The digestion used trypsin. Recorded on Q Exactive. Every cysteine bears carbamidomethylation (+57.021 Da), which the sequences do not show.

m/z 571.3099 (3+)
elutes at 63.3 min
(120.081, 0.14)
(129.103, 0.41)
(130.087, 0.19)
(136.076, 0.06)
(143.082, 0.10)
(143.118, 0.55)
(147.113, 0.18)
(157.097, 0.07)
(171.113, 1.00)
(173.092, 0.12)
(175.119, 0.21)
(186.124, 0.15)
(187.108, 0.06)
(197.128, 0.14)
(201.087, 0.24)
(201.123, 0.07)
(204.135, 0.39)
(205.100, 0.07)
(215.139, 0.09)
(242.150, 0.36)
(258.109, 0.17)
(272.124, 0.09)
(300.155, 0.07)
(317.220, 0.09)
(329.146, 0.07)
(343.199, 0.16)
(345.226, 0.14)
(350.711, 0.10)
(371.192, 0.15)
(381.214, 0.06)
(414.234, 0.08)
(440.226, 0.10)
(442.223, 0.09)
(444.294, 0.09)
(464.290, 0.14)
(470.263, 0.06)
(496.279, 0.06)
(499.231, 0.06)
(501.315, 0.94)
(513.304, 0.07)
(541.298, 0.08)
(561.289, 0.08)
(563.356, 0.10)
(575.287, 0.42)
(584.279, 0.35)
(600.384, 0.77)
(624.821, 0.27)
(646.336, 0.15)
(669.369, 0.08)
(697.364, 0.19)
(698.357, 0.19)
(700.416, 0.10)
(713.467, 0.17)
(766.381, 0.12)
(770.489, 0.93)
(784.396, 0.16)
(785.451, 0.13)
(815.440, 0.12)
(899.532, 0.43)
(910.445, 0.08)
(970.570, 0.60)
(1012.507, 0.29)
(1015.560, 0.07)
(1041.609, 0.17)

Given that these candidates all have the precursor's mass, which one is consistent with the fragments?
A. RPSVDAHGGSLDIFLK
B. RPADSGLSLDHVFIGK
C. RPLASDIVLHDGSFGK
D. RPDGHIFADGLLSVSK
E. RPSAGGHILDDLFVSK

Answer B: RPADSGLSLDHVFIGK. Totals of matched b and y ions: 2 for A, 17 for B, 2 for C, 1 for D and 1 for E.

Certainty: 99%
Ion assignments: 120.08 -> imm(F), 129.10 -> y1-H2O+, 130.09 -> y1-NH3+, 147.11 -> y1+, 186.12 -> y2-H2O+, 187.11 -> y2-NH3+, 204.14 -> y2+, 317.22 -> y3+, 350.71 -> y6++, 440.23 -> b4+, 464.29 -> y4+, 499.23 -> int(DHVF), 563.36 -> y5+, 575.29 -> b11++, 584.28 -> b6+, 624.82 -> b12++, 669.37 -> a7+, 697.36 -> b7+, 698.36 -> b13++, 700.42 -> y6+, 766.38 -> b8-H2O+, 784.40 -> b8+, 815.44 -> y7+, 1012.51 -> b10+, 1015.56 -> y9+
Probably mixed in: VAAEGLVGVAVR, charge 2, m/z 570.84; its peaks: 171.11 -> b2+, 175.12 -> y1+, 242.15 -> b3+, 345.23 -> y3+, 371.19 -> b4+, 444.29 -> y4+, 501.32 -> y5+, 541.30 -> b6+, 600.38 -> y6+, 713.47 -> y7+, 770.49 -> y8+, 899.53 -> y9+, 970.57 -> y10+, 1041.61 -> y11+